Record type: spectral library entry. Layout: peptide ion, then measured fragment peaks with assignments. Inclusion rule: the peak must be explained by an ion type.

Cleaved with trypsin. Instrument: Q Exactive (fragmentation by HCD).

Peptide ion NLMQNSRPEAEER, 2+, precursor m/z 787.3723
112.087 (0.03) imm(R-NH3)
175.119 (0.73) y1
200.139 (0.21) a2
228.134 (0.22) b2
287.134 (0.04) y2-NH3
304.161 (1.00) y2
359.170 (0.04) b3
504.242 (0.23) y4
665.301 (0.04) y11-NH3 2+
730.337 (0.34) y6
778.370 (0.26) p-H2O 2+
778.860 (0.95) p-NH3 2+
844.411 (0.19) b7
1070.500 (0.23) b9
1198.540 (0.06) y10-NH3
1270.581 (0.60) b11
1329.592 (0.05) y11-NH3
1399.621 (0.21) b12
P(correct): 98%

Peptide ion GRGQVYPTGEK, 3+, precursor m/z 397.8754
84.045 (0.07) imm(E-H2O)
84.081 (0.38) imm(K-NH3)
101.071 (0.06) imm(Q)
102.056 (0.04) imm(E)
129.102 (0.47) y1-H2O
130.086 (0.14) y1-NH3
136.076 (1.00) imm(Y)
147.113 (0.29) y1
249.642 (0.02) b5 2+
259.129 (0.04) y2-NH3
266.142 (0.12) y5 2+
333.176 (0.10) y3
385.172 (0.09) PTGE internal
434.222 (0.12) y4
470.283 (0.26) a5
481.252 (0.02) b5-NH3
498.278 (0.50) b5
513.263 (0.07) y5-H2O
531.277 (0.50) y5
633.341 (0.04) a6
661.334 (0.05) b6
694.339 (0.05) y6
P(correct): 99%

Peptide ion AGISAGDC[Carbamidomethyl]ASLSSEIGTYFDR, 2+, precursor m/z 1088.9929
159.077 (0.05) SA internal
175.119 (0.30) y1
201.123 (0.07) IS internal
240.134 (0.04) GIS-H2O internal
242.149 (0.10) b3
258.144 (0.05) GIS internal
290.146 (0.14) y2
311.171 (0.12) b4-H2O
329.182 (0.13) b4
331.124 (0.11) SAGD internal
372.225 (0.10) a5
382.209 (0.12) b5-H2O
400.219 (0.09) b5
404.123 (0.04) AGDC[Carbamidomethyl] internal
437.214 (0.29) y3
439.228 (0.04) b6-H2O
554.252 (0.05) b7-H2O
572.267 (0.14) b7
600.275 (0.30) y4
701.323 (0.16) y5
704.297 (0.04) a8
714.284 (0.07) b8-H2O
732.290 (0.08) b8
740.336 (0.04) y6-H2O
758.346 (1.00) y6
775.343 (0.04) a9
785.322 (0.07) b9-H2O
803.334 (0.12) b9
871.430 (0.41) y7
890.360 (0.08) b10
968.420 (0.08) y18 2+
985.437 (0.10) b11-H2O
1000.470 (0.20) y8
1003.448 (0.08) b11
1072.465 (0.07) b12-H2O
1079.998 (0.08) p-H2O 2+
1080.502 (0.11) p-H2O 2+ M+1
1156.525 (0.06) y10-H2O
1174.536 (0.95) y10
1287.621 (0.43) y11
1306.558 (0.05) b14
1356.652 (0.07) y12-H2O
1374.653 (0.74) y12
1401.639 (0.05) b15-H2O
1419.641 (0.07) b15
1445.690 (0.35) y13
1605.725 (0.32) y14
1720.747 (0.19) y15
1759.757 (0.04) y16-H2O
1777.768 (0.52) y16
1848.804 (0.17) y17
1935.840 (0.08) y18
P(correct): 99%